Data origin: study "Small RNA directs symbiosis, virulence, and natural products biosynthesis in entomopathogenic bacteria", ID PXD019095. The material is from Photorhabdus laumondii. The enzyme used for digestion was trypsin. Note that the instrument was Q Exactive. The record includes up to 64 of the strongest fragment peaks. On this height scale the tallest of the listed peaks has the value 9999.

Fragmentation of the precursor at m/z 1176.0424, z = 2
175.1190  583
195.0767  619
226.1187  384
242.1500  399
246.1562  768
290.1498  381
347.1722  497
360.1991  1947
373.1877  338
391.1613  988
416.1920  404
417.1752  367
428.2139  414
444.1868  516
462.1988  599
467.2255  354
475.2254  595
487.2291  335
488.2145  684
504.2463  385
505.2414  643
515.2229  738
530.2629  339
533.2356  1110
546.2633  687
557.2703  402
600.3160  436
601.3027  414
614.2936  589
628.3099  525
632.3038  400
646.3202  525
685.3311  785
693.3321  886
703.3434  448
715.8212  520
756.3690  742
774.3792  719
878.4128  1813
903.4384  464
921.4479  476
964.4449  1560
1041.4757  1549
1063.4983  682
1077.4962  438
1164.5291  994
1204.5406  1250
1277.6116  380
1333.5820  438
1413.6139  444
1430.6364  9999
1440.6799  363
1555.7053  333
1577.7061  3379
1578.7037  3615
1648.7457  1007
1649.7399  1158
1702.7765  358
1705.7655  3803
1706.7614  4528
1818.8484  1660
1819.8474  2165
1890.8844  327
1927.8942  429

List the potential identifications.
AAFGN(deam)ALGAFPEYYGQFADNAR (99%)

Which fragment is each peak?
y1 at 175.1190, int ALG at 242.1500, y2 at 246.1562, b3 at 290.1498, b4 at 347.1722, y3 at 360.1991, int GAFP at 373.1877, int AFGN(deam) at 391.1613, b5-H2O at 444.1868, b5 at 462.1988, y4 at 475.2254, a6 at 505.2414, b6-H2O at 515.2229, b6 at 533.2356, y5 at 546.2633, b7-H2O at 628.3099, b7 at 646.3202, b8-H2O at 685.3311, y6 at 693.3321, b8 at 703.3434, y12 2+ at 715.8212, b9-H2O at 756.3690, b9 at 774.3792, y8 at 878.4128, b10-H2O at 903.4384, b10 at 921.4479, y9 at 1041.4757, y10 at 1204.5406, y11 at 1333.5820, y12-NH3 at 1413.6139, y12 at 1430.6364, y13 at 1577.7061, y13 13C at 1578.7037, y14 at 1648.7457, y14 13C at 1649.7399, y15 at 1705.7655, y15 13C at 1706.7614, y16 at 1818.8484, y16 13C at 1819.8474